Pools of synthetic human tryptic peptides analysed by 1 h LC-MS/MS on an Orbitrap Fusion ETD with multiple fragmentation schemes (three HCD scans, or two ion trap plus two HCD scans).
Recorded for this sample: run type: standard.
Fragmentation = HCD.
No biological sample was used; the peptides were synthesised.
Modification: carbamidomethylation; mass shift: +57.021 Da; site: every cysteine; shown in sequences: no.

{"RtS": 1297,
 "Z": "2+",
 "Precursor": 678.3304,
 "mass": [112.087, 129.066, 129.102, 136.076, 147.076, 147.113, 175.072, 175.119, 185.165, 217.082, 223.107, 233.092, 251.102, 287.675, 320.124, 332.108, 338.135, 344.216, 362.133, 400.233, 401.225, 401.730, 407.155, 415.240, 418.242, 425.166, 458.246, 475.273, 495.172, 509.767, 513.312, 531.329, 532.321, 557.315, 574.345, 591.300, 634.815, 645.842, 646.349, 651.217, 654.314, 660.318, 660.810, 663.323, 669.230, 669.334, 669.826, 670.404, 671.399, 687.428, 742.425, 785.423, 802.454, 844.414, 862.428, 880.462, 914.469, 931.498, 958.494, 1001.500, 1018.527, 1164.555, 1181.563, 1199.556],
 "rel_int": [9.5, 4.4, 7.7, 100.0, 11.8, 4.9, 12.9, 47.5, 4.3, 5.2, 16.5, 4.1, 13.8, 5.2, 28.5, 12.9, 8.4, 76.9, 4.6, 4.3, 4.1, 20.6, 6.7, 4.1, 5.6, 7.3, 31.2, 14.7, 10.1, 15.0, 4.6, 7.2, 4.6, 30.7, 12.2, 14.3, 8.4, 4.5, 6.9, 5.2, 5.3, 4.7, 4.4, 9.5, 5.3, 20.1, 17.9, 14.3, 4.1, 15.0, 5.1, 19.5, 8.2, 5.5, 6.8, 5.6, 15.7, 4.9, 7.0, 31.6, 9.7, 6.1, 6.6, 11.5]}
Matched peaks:
175.119,y1 +R
475.273,y4 +GSR
574.345,y5 +V
687.428,y6 +I
344.216,y6^2
802.454,y7 +D
401.730,y7^2
931.498,y8 +E
1018.527,y9 +S
509.767,y9^2
591.300,y10^2 +Y
634.815,y11^2 +S
175.072,b2 +SS
338.135,b3 +Y
425.166,b4 +S
669.230,b6 +ED
401.225,y3-17
458.246,y4-17
557.315,y5-17
670.404,y6-17
785.423,y7-17
914.469,y8-17
1001.500,y9-17
1164.555,y10-17
320.124,b3-18
407.155,b4-18
147.076,a2
217.082,internal SE
223.107,internal SY-28
233.092,internal SY-18
251.102,internal SY
332.108,internal SED
400.233,internal VGSR
495.172,internal YSED
112.087,imm R-17
136.076,imm Y
Matches:
- SSYSEDIVGSRR [99%]
Chemical formula: C55H90N18O22
Explained intensity: 78%
Measured neutral mass: 1354.646 Da
Residues the ladder does not order: G9-R11